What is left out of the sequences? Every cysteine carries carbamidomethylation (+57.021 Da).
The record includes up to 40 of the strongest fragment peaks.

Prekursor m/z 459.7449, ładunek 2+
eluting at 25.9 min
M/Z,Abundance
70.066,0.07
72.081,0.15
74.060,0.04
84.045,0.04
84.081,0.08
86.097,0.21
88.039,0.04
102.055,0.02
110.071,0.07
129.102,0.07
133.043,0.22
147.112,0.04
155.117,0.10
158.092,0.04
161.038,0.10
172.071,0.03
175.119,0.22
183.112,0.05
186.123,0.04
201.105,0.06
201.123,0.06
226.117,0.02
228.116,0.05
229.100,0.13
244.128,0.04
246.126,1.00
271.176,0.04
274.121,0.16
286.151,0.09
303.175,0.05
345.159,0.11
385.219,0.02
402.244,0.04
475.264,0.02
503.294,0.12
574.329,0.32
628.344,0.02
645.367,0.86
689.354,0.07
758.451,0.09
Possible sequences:
1) CLAATVQR, almost certain, 99%
Mods: only the fixed ones
Molecular formula: C37H67N13O12S
Calculated monoisotopic mass: 917.4753 Da
Precursor error: -0.0 ppm
Intensity explained: 79%
Backbone bonds with an ion: 7 of 7
Protein: Small ribosomal subunit protein mS39 (MEDL_55204, A0A8S3UPG8)
Position in protein: 67-74
Taxon: Mytilus edulis
Measured neutral mass: 917.475 Da
Stretches of unproven order: none
Assigned peaks: V immonium (72.08), T immonium (74.06), Q-NH3 immonium (84.05), L/I immonium (86.10), a1 (133.04), y1-NH3 (158.09), y1 (175.12), internal TV-H2O (183.11), internal TV (201.12), internal AAT-H2O (226.12), internal AAT (244.13), a2 (246.13), b2 (274.12), y2-NH3 (286.15), y2 (303.18), b3 (345.16), y3-NH3 (385.22), y3 (402.24), y4 (503.29), y5 (574.33), y6-NH3 (628.34), y6 (645.37), y7 (758.45)

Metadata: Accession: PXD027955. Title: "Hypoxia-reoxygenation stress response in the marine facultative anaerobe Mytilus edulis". organism=Mytilus edulis. Experimental condition: material: digestive gland mitochondria; extract: phosphoprotein enrichment; treatment: normoxic control. Enzyme: trypsin. The measurements were made on Q Exactive.